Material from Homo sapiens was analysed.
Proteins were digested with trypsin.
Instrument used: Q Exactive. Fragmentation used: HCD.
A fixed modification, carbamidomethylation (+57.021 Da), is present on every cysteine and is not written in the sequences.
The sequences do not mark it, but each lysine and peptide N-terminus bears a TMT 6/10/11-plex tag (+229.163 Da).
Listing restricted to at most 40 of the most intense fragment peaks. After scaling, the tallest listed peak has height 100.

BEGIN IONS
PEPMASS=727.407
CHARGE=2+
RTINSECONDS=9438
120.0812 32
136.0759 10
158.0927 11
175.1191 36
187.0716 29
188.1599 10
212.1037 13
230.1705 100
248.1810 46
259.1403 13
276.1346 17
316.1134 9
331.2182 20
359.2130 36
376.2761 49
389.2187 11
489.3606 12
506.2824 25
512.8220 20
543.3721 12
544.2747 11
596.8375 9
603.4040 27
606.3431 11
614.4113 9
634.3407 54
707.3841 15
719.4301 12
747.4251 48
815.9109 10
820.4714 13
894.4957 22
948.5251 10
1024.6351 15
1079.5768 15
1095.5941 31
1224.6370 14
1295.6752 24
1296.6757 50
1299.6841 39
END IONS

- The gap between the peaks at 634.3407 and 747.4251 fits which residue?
  Difference 113.0844, in line with leucine or isoleucine (L/I) (residue mass 113.0841).

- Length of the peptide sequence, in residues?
  Number of residues: 10.

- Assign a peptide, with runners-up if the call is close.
  EFQLFQGVTR
Match probability: 0.99
Could also be: n/a

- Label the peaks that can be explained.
  120.0812 → immonium F
158.0927 → y1-NH3
175.1191 → y1
230.1705 → tag ion
259.1403 → y2-NH3
276.1346 → internal-FQ
331.2182 → a1
359.2130 → b1
389.2187 → internal-FQL
506.2824 → b2
606.3431 → a3
634.3407 → b3
707.3841 → y6
719.4301 → a4
747.4251 → b4
820.4714 → y7
894.4957 → b5
948.5251 → y8
1079.5768 → b7
1095.5941 → y9

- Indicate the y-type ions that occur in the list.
  y1, y6, y7, y8 and y9.

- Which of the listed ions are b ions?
  b1, b2, b3, b4, b5 and b7.